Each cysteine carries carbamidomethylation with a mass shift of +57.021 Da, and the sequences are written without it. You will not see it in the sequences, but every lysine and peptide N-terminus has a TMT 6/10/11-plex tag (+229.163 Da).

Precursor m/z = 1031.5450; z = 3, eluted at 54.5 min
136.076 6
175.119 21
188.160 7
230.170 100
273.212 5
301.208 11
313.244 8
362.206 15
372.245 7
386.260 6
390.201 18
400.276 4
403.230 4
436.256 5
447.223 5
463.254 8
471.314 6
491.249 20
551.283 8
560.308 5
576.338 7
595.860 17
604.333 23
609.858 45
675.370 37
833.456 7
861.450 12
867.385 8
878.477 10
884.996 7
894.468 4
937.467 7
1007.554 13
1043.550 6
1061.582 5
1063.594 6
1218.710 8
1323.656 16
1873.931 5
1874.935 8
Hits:
1. CTLAWKPPLQDGGSDITNYIVER selected as M+1 (very likely, 85%)
Modified residues: only the fixed ones; Formula: C132[13C]8H221N33[15N]2O41S; Share of listed intensity explained: 78%; Bond coverage: 11 of 22; Source protein: Titin (Ttn, A2ASS6); Protein's organism: Mus musculus; Order not shown by the fragments: P7-D11, G12-D15, T17-I20, V21-E22
Peak labels: imm. Y = 136.076; y1 = 175.119; intact tag = 230.170; a1 = 362.206; b1 = 390.201; y3 = 403.230; internal PPLQ = 436.256; a2 = 463.254; b2 = 491.249; internal PPLQD = 551.283; a3 = 576.338; b3 = 604.333; b6(2+) = 609.858; b4 = 675.370; a5 = 833.456; b5 = 861.450; b11(2+) = 884.996; y7 = 894.468; y17(2+) = 937.467; y8 = 1007.554; b6 = 1218.710; y12 = 1323.656; y17 = 1873.931; y17+i = 1874.935

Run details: Source species: Mus musculus. Experimental condition: strain: C57BL/6 background; material: tibialis anterior muscle; health: mixed: healthy and Duchenne muscular dystrophy models; time: 16 weeks of age; multiplexed genotypes: wild type, mdx, mdx52 (3 mice each); fraction: IEF fraction 55. The enzyme used for digestion was trypsin. Acquired on Q Exactive with HCD.